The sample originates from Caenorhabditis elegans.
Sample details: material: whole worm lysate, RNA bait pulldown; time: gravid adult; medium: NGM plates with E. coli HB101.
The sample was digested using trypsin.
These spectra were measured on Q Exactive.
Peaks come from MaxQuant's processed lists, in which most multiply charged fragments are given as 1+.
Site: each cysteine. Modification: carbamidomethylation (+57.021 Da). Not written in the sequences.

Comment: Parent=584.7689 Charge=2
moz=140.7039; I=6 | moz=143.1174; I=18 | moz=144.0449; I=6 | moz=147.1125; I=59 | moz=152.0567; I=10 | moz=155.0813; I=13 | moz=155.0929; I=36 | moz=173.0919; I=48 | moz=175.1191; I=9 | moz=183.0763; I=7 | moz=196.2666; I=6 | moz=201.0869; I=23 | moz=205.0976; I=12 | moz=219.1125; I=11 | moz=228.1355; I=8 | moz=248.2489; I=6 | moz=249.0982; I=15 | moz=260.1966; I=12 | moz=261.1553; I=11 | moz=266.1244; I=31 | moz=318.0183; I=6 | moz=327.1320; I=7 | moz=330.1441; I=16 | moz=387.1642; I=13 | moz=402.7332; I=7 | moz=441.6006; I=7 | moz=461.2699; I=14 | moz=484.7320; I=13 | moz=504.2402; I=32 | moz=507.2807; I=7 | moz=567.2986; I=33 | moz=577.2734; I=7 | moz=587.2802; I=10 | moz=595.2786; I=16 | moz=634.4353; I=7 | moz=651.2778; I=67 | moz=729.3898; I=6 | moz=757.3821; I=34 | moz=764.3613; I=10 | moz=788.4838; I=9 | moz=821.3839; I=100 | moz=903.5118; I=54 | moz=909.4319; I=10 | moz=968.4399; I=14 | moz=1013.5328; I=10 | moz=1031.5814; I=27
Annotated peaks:
y(1)+ +K 147.11
y(2)+ +N 261.16
y(4)+ +DQ 504.24
y(5)+ +M(ox) 651.28
y(6)+ +I 764.36
y(7)+ +G 821.38
y(8)+ +F 968.44
y(8)++ 484.73
b(2)+ +EA 201.09
y(5)-CH4SO+ 587.28
y(7)-CH4SO+ 757.38
b(2)-H2O+ 183.08
b(3)-H2O+ 330.14
b(4)-H2O+ 387.16
a(2)+ 173.09
internal FG 205.10
internal AF 219.11
Assignment: EAFGIM(ox)DQNK
P(correct): 99%
PTMs: oxidation on M6
Theoretical neutral mass: 1167.5230 Da
Mass error: +0.2 ppm
Share of listed intensity explained: 55%
Measured neutral mass: 1167.523 Da
Order taken from the database: E1-A2, D7-Q8